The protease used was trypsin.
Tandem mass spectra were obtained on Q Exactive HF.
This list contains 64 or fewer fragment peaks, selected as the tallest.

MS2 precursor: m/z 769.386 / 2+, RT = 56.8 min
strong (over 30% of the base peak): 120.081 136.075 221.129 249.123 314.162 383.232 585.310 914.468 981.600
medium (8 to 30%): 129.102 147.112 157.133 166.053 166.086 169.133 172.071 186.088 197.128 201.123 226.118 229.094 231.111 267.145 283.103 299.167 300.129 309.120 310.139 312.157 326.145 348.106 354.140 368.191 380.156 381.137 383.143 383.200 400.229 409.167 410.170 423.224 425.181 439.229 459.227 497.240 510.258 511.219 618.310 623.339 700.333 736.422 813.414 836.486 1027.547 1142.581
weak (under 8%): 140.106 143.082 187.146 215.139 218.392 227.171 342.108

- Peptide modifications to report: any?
  No modifications to list.

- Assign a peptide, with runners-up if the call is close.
  TFFDITIDGQPAGR 0.99

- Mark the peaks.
  - 120.081: imm F
- 186.088: internal GQ
- 187.146: internal IT-CO
- 197.128: internal IT-H2O
- 215.139: internal IT
- 221.129: a(2)
- 226.118: internal QP
- 231.111: b(2)-H2O
- 249.123: b(2)
- 368.191: a(3)
- 383.200: y(4)-NH3
- 400.229: y(4)
- 410.170: internal FFD
- 511.219: b(4)
- 585.310: y(6)
- 700.333: y(7)
- 813.414: y(8)
- 914.468: y(9)
- 1027.547: y(10)
- 1142.581: y(11)

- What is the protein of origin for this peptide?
  Peptidyl-prolyl cis-trans isomerase (AFUA_3G07430, Q4WWX5, Aspergillus fumigatus), residues 5 to 18.

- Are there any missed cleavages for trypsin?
  Zero.